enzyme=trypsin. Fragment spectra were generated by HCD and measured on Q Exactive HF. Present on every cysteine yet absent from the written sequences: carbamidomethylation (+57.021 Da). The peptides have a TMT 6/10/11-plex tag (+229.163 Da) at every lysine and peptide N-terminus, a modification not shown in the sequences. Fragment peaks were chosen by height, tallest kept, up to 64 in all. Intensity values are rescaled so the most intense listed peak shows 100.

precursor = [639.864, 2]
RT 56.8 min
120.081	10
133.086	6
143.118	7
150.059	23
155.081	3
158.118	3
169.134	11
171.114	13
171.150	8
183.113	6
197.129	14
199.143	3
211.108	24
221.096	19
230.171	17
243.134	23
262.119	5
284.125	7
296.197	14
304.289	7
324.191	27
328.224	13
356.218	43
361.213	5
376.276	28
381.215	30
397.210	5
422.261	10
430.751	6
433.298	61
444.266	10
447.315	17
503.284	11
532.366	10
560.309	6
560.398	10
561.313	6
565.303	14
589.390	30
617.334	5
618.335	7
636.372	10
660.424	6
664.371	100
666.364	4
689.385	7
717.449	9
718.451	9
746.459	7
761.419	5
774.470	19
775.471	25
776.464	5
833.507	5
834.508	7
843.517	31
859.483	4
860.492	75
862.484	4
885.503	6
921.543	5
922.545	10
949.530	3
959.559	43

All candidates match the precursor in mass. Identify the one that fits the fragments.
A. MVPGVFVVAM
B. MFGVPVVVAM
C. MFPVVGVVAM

Candidate B.

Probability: 0.99
Assignments: 120.081 -> F immonium; 150.059 -> y1+; 221.096 -> y2+; 230.171 -> intact tag; 296.197 -> internal VPV; 361.213 -> b1+; 565.303 -> b3+; 636.372 -> a4+; 664.371 -> b4+; 761.419 -> b5+; 860.492 -> b6+; 959.559 -> b7+